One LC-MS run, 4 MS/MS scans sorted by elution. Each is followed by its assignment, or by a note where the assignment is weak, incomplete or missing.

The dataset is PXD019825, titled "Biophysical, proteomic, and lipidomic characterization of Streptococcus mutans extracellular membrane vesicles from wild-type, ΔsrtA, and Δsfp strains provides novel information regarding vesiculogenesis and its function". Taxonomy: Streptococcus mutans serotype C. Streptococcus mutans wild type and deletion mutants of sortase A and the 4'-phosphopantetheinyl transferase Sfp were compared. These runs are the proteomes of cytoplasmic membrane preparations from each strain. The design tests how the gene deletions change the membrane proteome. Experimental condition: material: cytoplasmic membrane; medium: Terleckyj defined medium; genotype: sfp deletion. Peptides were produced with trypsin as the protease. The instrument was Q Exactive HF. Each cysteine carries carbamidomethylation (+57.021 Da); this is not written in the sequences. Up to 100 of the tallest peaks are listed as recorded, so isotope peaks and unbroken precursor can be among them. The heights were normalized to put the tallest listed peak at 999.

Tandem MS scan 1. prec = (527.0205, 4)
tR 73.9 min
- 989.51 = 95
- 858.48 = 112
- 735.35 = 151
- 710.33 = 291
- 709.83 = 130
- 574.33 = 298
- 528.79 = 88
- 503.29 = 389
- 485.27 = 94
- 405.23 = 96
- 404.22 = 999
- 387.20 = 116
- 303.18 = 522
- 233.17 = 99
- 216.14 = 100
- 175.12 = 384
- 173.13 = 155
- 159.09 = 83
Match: SKGEWFLFDHNGIAVTGAR (0.99)
Modified residues: none | Molecular formula: C96H141N27O27 | Calculated mass: 2104.0490 Da | Cleavage: one end was not made by the enzyme
Identified fragments:
m/z 159.09: W immonium
m/z 175.12: y1
m/z 216.14: b2
m/z 303.18: y3
m/z 387.20: y4-NH3
m/z 404.22: y4
m/z 405.23: y4 isotope
m/z 503.29: y5
m/z 574.33: y6
m/z 709.83: b12++
m/z 735.35: b6
m/z 858.48: y9

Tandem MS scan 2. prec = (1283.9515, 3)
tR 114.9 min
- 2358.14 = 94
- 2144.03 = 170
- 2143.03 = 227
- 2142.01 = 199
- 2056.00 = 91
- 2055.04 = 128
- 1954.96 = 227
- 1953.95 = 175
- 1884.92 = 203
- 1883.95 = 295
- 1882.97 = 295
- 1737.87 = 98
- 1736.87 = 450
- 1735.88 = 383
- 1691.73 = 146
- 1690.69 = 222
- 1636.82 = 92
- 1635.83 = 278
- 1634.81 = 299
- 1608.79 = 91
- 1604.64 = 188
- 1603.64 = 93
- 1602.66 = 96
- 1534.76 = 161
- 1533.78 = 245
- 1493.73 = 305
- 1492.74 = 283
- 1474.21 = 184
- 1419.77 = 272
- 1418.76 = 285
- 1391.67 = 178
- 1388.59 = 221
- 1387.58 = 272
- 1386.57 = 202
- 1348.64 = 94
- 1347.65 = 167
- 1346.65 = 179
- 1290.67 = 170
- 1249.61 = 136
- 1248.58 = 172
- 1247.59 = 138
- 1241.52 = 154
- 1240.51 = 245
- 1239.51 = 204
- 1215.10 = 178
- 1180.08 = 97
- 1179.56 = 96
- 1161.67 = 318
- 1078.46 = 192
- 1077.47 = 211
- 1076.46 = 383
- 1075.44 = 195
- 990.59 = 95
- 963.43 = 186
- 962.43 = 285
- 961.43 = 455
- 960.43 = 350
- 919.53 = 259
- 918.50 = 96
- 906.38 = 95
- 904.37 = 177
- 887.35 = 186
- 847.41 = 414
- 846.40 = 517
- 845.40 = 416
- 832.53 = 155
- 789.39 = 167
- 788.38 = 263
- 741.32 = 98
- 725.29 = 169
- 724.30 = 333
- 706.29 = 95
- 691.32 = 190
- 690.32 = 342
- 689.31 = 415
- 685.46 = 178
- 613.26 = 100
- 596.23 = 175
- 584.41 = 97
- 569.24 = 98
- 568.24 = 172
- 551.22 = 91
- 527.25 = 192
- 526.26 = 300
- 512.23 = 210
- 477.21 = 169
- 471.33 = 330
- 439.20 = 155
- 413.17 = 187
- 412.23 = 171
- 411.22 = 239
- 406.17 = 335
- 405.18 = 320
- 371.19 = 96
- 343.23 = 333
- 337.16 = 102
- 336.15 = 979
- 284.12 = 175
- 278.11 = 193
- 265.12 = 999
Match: TYAYNQYFQELASQ[+0.9840]STAFTTDEQGNASFTIKVPK (0.85)
Modified residues: deamidation on Q14 | Molecular formula: C173H253N41O59 | Calculated mass: 3848.8057 Da
Identified fragments:
m/z 265.12: b2
m/z 336.15: b3
m/z 337.16: b3 isotope
m/z 343.23: y3
m/z 371.19: internal QEL
m/z 405.18: internal FQE
m/z 406.17: internal YNQ
m/z 439.20: internal QYF
m/z 471.33: y4
m/z 477.21: internal AYNQ
m/z 568.24: internal YFQE
m/z 569.24: internal YNQY
m/z 584.41: y5
m/z 596.23: b5-NH3
m/z 613.26: b5
m/z 685.46: y6
m/z 724.30: b6-NH3
m/z 725.29: b6-NH3 isotope
m/z 741.32: b6
m/z 832.53: y7
m/z 887.35: b7-NH3
m/z 904.37: b7
m/z 990.59: y9
m/z 1161.67: y11
m/z 1215.10: y23++
m/z 1391.67: y26-NH3++
m/z 1418.76: y13
m/z 1419.77: y13 isotope
m/z 1533.78: y14
m/z 1691.73: b14-NH3
m/z 1735.88: y16
m/z 1736.87: y16 isotope
m/z 1737.87: y16 2nd isotope
m/z 1882.97: y17
m/z 2055.04: y19
m/z 2358.14: y22

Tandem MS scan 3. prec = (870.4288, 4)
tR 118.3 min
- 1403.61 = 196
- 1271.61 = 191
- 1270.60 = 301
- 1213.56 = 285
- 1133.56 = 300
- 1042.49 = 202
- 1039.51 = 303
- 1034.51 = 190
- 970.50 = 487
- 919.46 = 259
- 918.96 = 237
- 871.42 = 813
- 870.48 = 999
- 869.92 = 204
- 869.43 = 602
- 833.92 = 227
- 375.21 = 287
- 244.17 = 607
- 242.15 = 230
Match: TVQN[+0.9840]SDTVKNHELAQAVIQMGSSSDYTVVMPK (0.20); else TVQNSDTVKN[+0.9840]HELAQAVIQMGSSSDYTVVMPK (0.20); else TVQ[+0.9840]NSDTVKNHELAQAVIQMGSSSDYTVVMPK (0.10); else TVQNSDTVKNHELAQ[+0.9840]AVIQMGSSSDYTVVMPK (0.10)
Identified fragments, assuming the first:
m/z 242.15: internal IQ
m/z 244.17: y2
m/z 375.21: y3
m/z 918.96: b17++
m/z 919.46: b17++ isotope
m/z 1039.51: y9
m/z 1133.56: b21++
m/z 1270.60: y12
m/z 1271.61: y12 isotope

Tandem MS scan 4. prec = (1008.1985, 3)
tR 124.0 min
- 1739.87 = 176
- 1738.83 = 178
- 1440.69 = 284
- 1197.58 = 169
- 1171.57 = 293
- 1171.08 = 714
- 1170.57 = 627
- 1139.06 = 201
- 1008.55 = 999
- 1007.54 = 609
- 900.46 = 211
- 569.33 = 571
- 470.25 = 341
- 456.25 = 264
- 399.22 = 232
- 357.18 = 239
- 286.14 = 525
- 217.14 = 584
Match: GDIIAVLPFGNSVAQVAATGQNIKDM[+15.9949]FTK as its M+1 isotope (0.90)
Modified residues: oxidation on M26 | Molecular formula: C134H217N35O42S | Calculated mass: 3020.5641 Da
Identified fragments:
m/z 286.14: b3
m/z 399.22: b4
m/z 470.25: b5
m/z 569.33: b6
m/z 1170.57: y22++
m/z 1171.08: y22++ isotope
m/z 1171.57: y22++ 2nd isotope
m/z 1197.58: y10
m/z 1440.69: y13
m/z 1738.83: y16